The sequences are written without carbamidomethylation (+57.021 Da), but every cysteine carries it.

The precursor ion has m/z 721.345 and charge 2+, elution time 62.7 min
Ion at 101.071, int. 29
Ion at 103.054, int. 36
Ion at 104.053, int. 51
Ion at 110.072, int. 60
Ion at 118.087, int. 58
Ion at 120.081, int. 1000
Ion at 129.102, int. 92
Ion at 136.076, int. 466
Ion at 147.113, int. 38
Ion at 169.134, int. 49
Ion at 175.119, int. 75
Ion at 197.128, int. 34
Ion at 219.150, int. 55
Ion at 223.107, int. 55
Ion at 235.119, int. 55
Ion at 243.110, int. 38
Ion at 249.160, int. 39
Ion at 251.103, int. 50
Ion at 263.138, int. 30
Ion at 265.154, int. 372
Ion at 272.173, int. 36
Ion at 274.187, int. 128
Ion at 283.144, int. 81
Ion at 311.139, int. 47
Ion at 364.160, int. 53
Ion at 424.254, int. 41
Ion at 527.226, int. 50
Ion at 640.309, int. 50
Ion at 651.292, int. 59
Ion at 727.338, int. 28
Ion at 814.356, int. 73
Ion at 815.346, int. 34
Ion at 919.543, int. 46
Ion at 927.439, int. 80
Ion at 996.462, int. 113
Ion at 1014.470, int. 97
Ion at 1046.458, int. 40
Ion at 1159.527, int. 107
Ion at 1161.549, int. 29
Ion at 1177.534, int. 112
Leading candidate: GVMPHEYISYFV, 99%
Formula: C69H96N14O18S; Calculated monoisotopic mass: 1440.6748 Da; Protein's organism: Psylliodes chrysocephalus; Observed mass: 1440.675 Da; Residues whose order the peaks leave open: G1-E6
Fragment assignments:
- Imm-M, 104.053
- Imm-H, 110.072
- y(1), 118.087
- Imm-F, 120.081
- a(2), 129.102
- Imm-Y, 136.076
- int(SY-CO), 223.107
- int(PH), 235.119
- int(SY), 251.103
- y(2), 265.154
- int(YF-CO), 283.144
- int(YF), 311.139
- int(PHE), 364.160
- int(PHEY), 527.226
- int(PHEYI), 640.309
- b(6), 651.292
- int(PHEYIS), 727.338
- b(7), 814.356
- b(8), 927.439
- b(9)-H2O, 996.462
- b(9), 1014.470
- b(10)-H2O, 1159.527
- b(10), 1177.534

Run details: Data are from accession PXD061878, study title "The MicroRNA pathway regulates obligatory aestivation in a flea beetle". The sample material stems from Psylliodes chrysocephalus. Digest: trypsin. Instrument: Q Exactive; fragmentation: HCD.